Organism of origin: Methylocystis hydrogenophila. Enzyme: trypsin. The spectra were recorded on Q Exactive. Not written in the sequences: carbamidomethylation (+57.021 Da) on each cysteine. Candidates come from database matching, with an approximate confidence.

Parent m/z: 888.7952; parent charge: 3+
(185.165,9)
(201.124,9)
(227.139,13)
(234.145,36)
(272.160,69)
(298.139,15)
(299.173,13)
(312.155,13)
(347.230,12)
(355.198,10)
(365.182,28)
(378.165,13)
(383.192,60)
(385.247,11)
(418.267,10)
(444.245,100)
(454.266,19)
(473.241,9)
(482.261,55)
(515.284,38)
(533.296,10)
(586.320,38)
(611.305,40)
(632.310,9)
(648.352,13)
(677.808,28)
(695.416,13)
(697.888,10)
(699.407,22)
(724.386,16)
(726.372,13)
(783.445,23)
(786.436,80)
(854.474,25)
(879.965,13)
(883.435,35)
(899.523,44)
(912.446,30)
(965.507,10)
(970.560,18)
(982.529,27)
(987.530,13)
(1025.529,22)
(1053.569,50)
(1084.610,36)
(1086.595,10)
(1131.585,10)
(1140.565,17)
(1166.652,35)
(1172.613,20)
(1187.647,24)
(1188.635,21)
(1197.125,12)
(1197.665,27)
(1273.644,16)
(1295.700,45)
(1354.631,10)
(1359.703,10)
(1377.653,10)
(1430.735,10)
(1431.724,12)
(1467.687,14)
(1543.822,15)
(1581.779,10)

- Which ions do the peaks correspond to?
  444.245 = y4, 515.284 = y5, 586.320 = y6, 699.407 = y7, 786.436 = y8, 899.523 = y9, 970.560 = y10, 1084.610 = y11, 1140.565 = y21^2+, 1197.125 = y22^2+, 272.160 = b3, 385.247 = b4, 1354.631 = b12, 677.808 = b12^2+, 1467.687 = b13, 883.435 = b16^2+, 1131.585 = y21-H2O^2+, 1273.644 = y24-NH3^2+, 454.266 = b5-H2O, 201.124 = IS internal, 298.139 = PAE internal, 299.173 = INA internal

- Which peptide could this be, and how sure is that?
  TAVISDELNHNCIINAISLAAPAEK, 0.99

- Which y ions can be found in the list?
  y4, y5, y6, y7, y8, y9, y10, y11, y21 and y22.

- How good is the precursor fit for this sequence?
  From the calculated m/z, 888.7936, an error of +1.8 ppm follows.

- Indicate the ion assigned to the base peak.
  The ion y4 gives the peak at m/z 444.245; it corresponds to the last 4 residues (PAEK), charge 1+.